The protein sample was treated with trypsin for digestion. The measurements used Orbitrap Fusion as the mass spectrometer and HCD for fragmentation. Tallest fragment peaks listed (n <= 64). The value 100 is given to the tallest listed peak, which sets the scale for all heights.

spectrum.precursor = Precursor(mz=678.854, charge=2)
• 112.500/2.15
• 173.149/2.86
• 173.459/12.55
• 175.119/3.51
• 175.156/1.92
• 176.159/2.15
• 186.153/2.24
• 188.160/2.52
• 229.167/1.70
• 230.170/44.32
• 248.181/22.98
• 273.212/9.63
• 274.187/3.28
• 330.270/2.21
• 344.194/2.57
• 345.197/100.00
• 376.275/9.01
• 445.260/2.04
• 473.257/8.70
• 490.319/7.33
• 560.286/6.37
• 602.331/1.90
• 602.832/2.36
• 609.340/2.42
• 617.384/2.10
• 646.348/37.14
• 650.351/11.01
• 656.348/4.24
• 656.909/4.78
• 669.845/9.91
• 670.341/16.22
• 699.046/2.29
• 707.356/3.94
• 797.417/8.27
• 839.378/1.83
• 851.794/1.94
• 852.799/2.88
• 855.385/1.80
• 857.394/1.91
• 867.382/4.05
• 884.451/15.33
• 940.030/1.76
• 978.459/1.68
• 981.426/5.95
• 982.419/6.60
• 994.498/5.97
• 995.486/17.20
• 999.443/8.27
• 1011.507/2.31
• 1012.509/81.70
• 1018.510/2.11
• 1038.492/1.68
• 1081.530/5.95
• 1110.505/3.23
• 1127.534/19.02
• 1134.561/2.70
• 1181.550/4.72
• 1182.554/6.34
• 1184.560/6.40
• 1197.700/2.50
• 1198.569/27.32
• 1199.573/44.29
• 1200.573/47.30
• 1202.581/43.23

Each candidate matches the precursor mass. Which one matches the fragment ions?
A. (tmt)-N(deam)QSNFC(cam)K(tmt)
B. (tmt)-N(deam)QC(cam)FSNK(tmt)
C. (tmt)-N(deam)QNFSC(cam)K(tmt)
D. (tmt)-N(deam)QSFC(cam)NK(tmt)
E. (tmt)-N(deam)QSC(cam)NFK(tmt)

(tmt)-N(deam)QSFC(cam)NK(tmt), option D. Count the b and y ions that match: 8 for A, 8 for B, 6 for C, 12 for D and 8 for E.

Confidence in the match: near certain, 99%
Annotated peaks: 230.170 [tag ion] | 345.197 [b1] | 376.275 [y1] | 445.260 [a2] | 473.257 [b2] | 490.319 [y2] | 560.286 [b3] | 650.351 [y3] | 669.845 [precursor-H2O++] | 670.341 [precursor-NH3++] | 707.356 [b4] | 797.417 [y4] | 867.382 [b5] | 884.451 [y5] | 981.426 [b6] | 994.498 [y6-H2O] | 995.486 [y6-NH3] | 1012.509 [y6]